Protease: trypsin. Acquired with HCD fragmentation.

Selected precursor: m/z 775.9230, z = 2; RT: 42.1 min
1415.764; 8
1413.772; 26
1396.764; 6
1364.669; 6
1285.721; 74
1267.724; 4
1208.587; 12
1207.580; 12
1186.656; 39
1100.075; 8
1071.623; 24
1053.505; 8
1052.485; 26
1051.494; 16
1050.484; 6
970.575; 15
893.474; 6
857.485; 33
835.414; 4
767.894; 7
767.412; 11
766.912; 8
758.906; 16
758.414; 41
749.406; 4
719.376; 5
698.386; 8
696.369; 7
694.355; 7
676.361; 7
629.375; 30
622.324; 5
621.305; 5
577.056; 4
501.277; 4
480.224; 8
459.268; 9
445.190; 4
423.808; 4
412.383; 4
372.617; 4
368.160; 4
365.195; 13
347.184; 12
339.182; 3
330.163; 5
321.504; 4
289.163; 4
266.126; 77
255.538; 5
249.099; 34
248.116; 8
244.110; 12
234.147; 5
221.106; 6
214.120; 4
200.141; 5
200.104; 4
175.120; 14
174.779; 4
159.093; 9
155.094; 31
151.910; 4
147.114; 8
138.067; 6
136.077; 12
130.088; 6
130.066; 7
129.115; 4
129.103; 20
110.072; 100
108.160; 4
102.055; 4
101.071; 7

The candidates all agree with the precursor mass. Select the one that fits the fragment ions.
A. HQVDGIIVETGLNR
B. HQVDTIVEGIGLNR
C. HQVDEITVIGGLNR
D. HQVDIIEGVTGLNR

B, HQVDTIVEGIGLNR.

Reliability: very strong, 99%
Identified fragments:
* 175.120 = y1
* 289.163 = y2
* 459.268 = y4
* 629.375 = y6
* 758.414 = y7
* 857.485 = y8
* 970.575 = y9
* 1071.623 = y10
* 1186.656 = y11
* 1285.721 = y12
* 1413.772 = y13
* 266.126 = b2
* 365.195 = b3
* 480.224 = b4
* 694.355 = b6
* 1267.724 = y12-H2O
* 1396.764 = y13-NH3
* 698.386 = y13-H2O(2+)
* 248.116 = b2-H2O
* 249.099 = b2-NH3
* 347.184 = b3-H2O
* 766.912 = parent-H2O(2+)
* 767.412 = parent-NH3(2+)
* 101.071 = Imm-Q
* 102.055 = Imm-E
* 110.072 = Imm-H
* 129.115 = Imm-R